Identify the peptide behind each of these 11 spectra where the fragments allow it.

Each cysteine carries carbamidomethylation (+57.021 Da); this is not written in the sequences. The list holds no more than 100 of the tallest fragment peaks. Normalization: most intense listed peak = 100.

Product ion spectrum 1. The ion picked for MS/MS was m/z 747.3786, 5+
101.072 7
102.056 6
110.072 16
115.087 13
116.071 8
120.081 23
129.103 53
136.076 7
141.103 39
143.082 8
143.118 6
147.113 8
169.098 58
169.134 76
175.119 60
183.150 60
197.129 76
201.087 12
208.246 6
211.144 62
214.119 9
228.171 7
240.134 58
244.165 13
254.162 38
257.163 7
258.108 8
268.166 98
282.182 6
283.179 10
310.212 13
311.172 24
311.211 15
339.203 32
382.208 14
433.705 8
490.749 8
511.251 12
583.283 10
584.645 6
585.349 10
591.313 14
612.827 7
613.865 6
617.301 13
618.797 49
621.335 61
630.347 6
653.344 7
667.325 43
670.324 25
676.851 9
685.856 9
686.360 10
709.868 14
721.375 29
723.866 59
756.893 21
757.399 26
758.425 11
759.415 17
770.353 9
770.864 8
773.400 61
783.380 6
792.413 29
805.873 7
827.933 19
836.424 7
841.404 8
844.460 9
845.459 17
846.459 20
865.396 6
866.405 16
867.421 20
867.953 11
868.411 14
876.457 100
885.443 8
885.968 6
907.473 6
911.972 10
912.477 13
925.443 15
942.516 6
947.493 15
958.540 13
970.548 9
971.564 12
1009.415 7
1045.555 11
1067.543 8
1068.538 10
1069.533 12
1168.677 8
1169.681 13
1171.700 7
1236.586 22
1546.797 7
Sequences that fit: {"VKGDLGHEAEEAPLVPVAAPAAAAEPAASRVS(ph)STLDR": "55%", "VKGDLGHEAEEAPLVPVAAPAAAAEPAAS(ph)RVSSTLDR": "35%"}
Same sequence; the site is what is uncertain.
Fragment assignments under the best match:
102.056 → immonium E
110.072 → immonium H
115.087 → int(AA-CO)
141.103 → int(AP-CO)
143.082 → int(AA)
169.098 → int(AP)
169.134 → int(VP-CO)
175.119 → y1
197.129 → int(VP)
201.087 → int(EA)
211.144 → b2-NH3
214.119 → int(AAA)
228.171 → b2
240.134 → int(AAP)
268.166 → b3-NH3
282.182 → int(APL)
310.212 → int(PLV)
311.172 → int(AAPA)
339.203 → int(PVAA)
382.208 → b4-H2O
511.251 → int(PAAAAE)
583.283 → b11^2+
591.313 → y5
617.301 → y18^3+
618.797 → b12^2+
621.335 → y12-H3PO4^2+
667.325 → b13^2+
670.324 → y12^2+
685.856 → y13-H3PO4^2+
686.360 → y13-H3PO4^2+ 13C
721.375 → y14-H3PO4^2+
723.866 → b14^2+
756.893 → y15-H3PO4^2+
757.399 → y15-H3PO4^2+ 13C
770.353 → y14^2+
773.400 → b15^2+
792.413 → y16-H3PO4^2+
805.873 → y15^2+
827.933 → y17-H3PO4^2+
836.424 → b8
841.404 → y16^2+
868.411 → y17-NH3^2+
876.457 → y18-H3PO4^2+
907.473 → b9
911.972 → y19-H3PO4^2+
912.477 → y19-H3PO4^2+ 13C
925.443 → y18^2+
947.493 → y20-H3PO4^2+
1045.555 → y22-H3PO4^2+
1236.586 → b12

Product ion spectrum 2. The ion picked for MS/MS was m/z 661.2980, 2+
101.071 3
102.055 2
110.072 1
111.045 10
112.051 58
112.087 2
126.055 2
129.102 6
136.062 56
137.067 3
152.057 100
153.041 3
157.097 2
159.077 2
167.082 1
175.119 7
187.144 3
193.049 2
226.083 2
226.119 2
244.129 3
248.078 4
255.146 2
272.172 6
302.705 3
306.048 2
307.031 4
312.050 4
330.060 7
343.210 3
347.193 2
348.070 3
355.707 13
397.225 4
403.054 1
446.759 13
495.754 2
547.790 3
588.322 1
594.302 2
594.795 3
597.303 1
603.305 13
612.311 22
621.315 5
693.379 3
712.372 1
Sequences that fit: {"ESDVT(ph)PNRAPR": "99%"}
Fragment assignments:
102.055 → a1
112.087 → immonium R-NH3
175.119 → y1
255.146 → y2-NH3
272.172 → y2
343.210 → y3
347.193 → y6-NH3^2+
355.707 → y6^2+
397.225 → y7-H3PO4^2+
446.759 → y8-H3PO4^2+
547.790 → y10-H3PO4^2+
612.311 → prec-H3PO4^2+
693.379 → y6-NH3

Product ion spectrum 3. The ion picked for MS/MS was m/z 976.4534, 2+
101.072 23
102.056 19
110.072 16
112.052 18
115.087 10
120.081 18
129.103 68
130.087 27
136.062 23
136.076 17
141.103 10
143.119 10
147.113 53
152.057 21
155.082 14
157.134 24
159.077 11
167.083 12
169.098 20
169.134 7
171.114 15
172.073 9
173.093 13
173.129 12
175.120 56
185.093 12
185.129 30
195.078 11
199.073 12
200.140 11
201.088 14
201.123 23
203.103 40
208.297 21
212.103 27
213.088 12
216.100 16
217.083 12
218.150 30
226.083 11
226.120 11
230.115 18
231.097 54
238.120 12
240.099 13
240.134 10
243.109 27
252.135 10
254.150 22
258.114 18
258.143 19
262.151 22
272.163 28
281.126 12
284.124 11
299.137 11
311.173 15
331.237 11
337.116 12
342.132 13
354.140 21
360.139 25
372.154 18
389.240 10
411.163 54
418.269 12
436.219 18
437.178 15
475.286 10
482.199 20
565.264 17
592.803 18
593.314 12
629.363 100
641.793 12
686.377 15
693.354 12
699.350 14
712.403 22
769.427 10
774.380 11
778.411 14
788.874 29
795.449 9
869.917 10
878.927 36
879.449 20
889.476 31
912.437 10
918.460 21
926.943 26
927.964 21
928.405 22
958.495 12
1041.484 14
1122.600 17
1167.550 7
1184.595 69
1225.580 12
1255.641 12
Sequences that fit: {"TEETATSAHLTT(ph)PGGSLAK": "85%", "TEETATSAHLT(ph)TPGGSLAK": "10%"}
Same sequence; the site is what is uncertain.
Fragment assignments under the best match:
102.056 → immonium E
110.072 → immonium H
129.103 → y1-H2O
130.087 → y1-NH3
147.113 → y1
200.140 → y2-H2O
201.123 → y2-NH3
203.103 → a2
212.103 → int(PGG)
213.088 → b2-H2O
218.150 → y2
231.097 → b2
240.134 → int(GSL-H2O)
254.150 → int(SLA-H2O)
258.143 → int(GSL)
272.163 → int(SLA)
299.137 → int(PGGS)
331.237 → y3
342.132 → b3-H2O
360.139 → b3
418.269 → y4
475.286 → y5
629.363 → y7
712.403 → y8-H3PO4
928.405 → b9
1041.484 → b10
1225.580 → b12-H3PO4

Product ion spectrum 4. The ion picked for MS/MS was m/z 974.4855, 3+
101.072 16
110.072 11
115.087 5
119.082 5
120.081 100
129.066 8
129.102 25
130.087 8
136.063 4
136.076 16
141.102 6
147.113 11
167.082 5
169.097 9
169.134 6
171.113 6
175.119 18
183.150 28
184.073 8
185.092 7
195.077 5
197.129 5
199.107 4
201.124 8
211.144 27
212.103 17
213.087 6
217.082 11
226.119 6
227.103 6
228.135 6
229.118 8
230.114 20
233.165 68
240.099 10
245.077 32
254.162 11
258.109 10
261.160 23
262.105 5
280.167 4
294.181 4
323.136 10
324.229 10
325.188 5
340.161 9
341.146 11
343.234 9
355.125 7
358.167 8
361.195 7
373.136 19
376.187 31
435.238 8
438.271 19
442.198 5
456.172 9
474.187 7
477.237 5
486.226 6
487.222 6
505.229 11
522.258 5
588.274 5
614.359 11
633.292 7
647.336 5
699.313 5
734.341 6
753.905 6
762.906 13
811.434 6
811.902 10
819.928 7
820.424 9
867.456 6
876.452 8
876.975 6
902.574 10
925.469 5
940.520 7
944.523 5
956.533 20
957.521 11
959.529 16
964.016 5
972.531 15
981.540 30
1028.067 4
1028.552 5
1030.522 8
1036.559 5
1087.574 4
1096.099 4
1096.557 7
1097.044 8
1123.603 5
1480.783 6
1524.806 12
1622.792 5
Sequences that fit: {"FLDEQTQPILNPETEKTS(ph)RPSSPVK": "40%", "FLDEQTQPILNPETEKT(ph)SRPSSPVK": "30%", "FLDEQTQPILNPETEKTSRPSS(ph)PVK": "20%", "FLDEQTQPILNPETEKTSRPS(ph)SPVK": "5%"}
Same sequence; the site is what is uncertain.
Fragment assignments under the best match:
101.072 → immonium Q
120.081 → immonium F
129.102 → y1-H2O
130.087 → y1-NH3
147.113 → y1
233.165 → a2
261.160 → b2
323.136 → int(NPE-H2O)
324.229 → int(PIL)
325.188 → int(LNP)
341.146 → int(NPE)
343.234 → y3
355.125 → int(DEQ-H2O)
373.136 → int(DEQ)
376.187 → b3
438.271 → int(PILN)
442.198 → int(NPET)
474.187 → int(DEQT)
477.237 → a4
487.222 → b4-H2O
505.229 → b4
614.359 → y6
633.292 → b5
734.341 → b6
762.906 → y14-H3PO4^2+
811.902 → y14^2+
819.928 → y15-H3PO4^2+
820.424 → y15-H3PO4^2+ 13C
876.452 → y16-H3PO4^2+
925.469 → y16^2+
940.520 → y9-H3PO4
981.540 → y18-H3PO4^2+
1030.522 → y18^2+
1096.099 → y20-H3PO4^2+
1524.806 → y14-H3PO4
1622.792 → y14

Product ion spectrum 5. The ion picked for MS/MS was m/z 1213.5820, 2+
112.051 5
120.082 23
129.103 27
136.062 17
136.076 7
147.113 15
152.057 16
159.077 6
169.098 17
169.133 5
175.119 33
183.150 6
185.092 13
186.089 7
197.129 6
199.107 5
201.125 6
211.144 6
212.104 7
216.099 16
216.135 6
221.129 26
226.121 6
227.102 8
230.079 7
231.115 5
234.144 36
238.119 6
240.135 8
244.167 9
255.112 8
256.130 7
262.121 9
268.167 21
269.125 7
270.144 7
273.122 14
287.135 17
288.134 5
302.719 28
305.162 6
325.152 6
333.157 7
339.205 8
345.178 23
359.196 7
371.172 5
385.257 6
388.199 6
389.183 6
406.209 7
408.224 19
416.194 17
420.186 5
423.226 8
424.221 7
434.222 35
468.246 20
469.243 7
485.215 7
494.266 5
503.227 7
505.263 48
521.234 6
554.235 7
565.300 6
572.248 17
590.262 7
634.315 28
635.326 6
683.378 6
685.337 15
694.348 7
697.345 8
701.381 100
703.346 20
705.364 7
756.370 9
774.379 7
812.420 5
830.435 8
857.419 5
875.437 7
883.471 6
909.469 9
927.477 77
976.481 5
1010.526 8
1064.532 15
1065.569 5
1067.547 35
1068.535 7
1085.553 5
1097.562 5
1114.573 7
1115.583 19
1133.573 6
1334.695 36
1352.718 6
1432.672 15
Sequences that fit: {"TFGGASSLATTPAVGT(ph)PEPVAAESK": "90%"}
Fragment assignments:
120.082 → immonium F
129.103 → y1-H2O
147.113 → y1
159.077 → int(AS)
169.098 → int(PA)
169.133 → int(PV-CO)
186.089 → int(GGA)
197.129 → int(PV)
199.107 → int(TP)
201.125 → int(SL)
216.099 → int(GAS)
216.135 → y2-H2O
221.129 → a2
227.102 → int(PE)
231.115 → b2-H2O
234.144 → y2
268.167 → int(PAV)
270.144 → int(TPA)
288.134 → b3-H2O
333.157 → int(FGGA)
339.205 → int(PVAA)
345.178 → y3-H2O
416.194 → b5-H2O
423.226 → int(PEPV)
434.222 → y4
468.246 → int(PVAAE)
503.227 → b6-H2O
505.263 → y5
521.234 → b6
565.300 → int(PEPVAA)
590.262 → b7-H2O
683.378 → y7-H2O
701.381 → y7
703.346 → b8-H2O
774.379 → b9-H2O
812.420 → y8-H2O
830.435 → y8
875.437 → b10-H2O
909.469 → y9-H2O
927.477 → y9
976.481 → b11-H2O
1010.526 → y10-H3PO4
1067.547 → y11-H3PO4
1334.695 → y14-H3PO4
1432.672 → y14

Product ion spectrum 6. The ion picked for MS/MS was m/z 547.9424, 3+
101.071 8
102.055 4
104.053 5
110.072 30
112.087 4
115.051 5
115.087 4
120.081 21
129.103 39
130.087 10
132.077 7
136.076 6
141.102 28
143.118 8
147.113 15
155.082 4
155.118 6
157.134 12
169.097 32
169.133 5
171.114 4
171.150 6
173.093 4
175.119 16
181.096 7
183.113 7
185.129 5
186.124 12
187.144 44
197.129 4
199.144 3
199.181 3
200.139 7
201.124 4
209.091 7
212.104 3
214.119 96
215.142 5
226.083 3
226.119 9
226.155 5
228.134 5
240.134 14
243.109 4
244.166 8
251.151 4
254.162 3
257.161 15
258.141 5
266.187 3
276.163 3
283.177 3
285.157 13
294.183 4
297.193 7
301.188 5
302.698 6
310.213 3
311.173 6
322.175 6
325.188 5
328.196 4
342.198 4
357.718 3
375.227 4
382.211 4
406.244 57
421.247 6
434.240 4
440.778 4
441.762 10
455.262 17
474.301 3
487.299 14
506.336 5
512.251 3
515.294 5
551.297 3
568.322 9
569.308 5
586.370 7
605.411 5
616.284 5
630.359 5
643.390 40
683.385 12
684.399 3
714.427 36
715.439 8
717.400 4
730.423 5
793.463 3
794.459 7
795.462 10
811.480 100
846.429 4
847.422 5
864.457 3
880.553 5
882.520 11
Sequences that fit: none found

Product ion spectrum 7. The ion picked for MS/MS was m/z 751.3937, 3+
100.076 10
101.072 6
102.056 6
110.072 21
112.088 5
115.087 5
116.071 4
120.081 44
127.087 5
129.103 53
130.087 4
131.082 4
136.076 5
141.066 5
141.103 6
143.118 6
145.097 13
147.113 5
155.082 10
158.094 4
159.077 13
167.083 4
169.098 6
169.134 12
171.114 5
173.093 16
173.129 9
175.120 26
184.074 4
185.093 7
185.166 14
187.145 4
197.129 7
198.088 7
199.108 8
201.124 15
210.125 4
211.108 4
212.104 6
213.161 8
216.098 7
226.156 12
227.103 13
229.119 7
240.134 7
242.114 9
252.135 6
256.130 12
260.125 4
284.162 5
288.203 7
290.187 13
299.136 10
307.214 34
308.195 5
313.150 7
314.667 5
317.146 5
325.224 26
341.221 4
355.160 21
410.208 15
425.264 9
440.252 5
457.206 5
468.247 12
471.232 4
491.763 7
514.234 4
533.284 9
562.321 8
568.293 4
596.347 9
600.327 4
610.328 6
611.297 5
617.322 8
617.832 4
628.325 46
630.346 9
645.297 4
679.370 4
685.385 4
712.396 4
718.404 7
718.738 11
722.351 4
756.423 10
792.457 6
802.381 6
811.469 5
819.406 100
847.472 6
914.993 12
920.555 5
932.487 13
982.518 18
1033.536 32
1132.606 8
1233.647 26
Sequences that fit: {"KPVPEQLKPAT(ph)PEKPPMQR selected as M+1": "90%"}
Fragment assignments:
101.072 → immonium Q
102.056 → immonium E
112.088 → immonium R-NH3
158.094 → y1-NH3
175.120 → y1
226.156 → b2
307.214 → b3-H2O
308.195 → b3-NH3
314.667 → y5^2+
325.224 → b3
355.160 → int(PEQ)
468.247 → int(PEQL)
491.763 → y8^2+
533.284 → y9-H3PO4^2+
596.347 → int(PEQLK)
611.297 → y5-NH3
617.322 → y11-H3PO4^2+
628.325 → y5
718.404 → prec-H3PO4^3+
718.738 → prec-H3PO4^3+ 13C
756.423 → y6
792.457 → b7
914.993 → y16-H3PO4^2+
920.555 → b8
982.518 → y8
1233.647 → y11-H3PO4

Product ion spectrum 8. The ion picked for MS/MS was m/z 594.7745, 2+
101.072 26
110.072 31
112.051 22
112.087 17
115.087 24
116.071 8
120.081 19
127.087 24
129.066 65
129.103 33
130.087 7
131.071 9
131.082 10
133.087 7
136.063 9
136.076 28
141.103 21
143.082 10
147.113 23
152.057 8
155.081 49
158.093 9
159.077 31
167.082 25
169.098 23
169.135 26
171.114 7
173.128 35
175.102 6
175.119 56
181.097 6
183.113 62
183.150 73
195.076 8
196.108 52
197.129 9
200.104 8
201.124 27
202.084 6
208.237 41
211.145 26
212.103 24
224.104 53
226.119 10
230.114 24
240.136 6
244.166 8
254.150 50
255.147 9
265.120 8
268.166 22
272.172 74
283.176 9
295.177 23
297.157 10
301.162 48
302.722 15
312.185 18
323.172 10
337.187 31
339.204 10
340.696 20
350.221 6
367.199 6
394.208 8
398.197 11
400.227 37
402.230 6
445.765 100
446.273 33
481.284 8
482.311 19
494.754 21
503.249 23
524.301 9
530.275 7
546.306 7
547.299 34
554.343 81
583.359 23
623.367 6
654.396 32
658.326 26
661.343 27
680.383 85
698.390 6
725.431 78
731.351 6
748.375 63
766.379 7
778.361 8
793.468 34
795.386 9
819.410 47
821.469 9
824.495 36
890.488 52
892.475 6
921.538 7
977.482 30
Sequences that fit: {"GPALAT(ph)YYPR": "35%"}
Fragment assignments:
112.087 → immonium R-NH3
127.087 → a2
136.076 → immonium Y
155.081 → b2
158.093 → y1-NH3
175.119 → y1
226.119 → b3
255.147 → y2-NH3
272.172 → y2
339.204 → b4
819.410 → b8-H3PO4

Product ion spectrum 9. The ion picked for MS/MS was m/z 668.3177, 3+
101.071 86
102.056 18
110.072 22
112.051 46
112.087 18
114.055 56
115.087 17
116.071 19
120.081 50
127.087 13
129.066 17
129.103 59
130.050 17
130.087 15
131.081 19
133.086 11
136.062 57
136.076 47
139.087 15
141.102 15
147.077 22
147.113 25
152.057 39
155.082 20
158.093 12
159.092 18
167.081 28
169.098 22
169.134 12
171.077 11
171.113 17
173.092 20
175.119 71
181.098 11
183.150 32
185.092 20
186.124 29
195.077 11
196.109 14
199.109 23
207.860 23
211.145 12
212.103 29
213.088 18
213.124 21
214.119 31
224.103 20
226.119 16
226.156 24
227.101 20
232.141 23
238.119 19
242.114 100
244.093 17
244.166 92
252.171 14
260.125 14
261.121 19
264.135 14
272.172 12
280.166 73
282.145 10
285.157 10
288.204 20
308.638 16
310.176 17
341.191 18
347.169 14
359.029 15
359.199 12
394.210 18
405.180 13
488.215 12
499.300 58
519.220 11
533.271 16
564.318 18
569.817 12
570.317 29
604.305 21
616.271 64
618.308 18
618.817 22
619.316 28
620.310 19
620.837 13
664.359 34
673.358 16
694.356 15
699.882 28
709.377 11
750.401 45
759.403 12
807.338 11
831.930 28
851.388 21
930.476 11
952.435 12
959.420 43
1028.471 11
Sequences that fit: unassigned

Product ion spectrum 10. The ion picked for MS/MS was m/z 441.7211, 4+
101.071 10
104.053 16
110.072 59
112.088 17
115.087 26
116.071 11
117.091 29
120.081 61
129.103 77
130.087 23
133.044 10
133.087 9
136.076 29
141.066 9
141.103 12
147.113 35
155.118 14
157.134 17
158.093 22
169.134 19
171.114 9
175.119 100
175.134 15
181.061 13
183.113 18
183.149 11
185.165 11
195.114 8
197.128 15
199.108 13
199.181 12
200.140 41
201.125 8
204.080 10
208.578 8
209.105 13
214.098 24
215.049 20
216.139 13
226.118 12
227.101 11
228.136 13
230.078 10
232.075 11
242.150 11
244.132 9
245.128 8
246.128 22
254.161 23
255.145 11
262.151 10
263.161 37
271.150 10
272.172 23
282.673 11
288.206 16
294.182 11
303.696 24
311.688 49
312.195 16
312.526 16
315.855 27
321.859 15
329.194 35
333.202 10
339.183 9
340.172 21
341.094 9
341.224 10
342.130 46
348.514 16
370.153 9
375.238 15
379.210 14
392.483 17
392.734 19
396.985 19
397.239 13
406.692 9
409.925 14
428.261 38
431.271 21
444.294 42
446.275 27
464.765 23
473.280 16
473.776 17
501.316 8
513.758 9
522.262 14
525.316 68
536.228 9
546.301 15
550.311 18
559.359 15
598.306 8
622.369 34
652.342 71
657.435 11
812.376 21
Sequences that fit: unknown

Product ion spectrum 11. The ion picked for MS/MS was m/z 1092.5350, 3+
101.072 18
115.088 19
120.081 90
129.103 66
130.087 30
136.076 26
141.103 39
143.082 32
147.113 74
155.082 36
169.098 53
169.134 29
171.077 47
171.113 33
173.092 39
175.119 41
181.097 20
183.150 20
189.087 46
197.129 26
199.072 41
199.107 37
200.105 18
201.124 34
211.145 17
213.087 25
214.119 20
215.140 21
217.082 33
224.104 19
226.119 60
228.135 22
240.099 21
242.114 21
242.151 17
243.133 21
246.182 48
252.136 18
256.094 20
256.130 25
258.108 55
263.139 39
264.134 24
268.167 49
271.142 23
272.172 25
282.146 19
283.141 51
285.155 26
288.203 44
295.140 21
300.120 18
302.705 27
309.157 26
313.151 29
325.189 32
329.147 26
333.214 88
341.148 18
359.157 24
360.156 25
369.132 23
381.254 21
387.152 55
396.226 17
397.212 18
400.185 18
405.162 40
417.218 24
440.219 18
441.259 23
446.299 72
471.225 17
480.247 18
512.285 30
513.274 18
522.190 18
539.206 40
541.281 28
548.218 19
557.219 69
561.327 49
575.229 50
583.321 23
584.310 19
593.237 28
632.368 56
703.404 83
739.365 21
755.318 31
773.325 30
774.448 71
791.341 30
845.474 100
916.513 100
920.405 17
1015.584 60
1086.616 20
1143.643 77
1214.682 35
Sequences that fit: no reliable match

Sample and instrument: Sample source (organism): Neurospora crassa. The sample was digested using trypsin. Spectrometer: Q Exactive.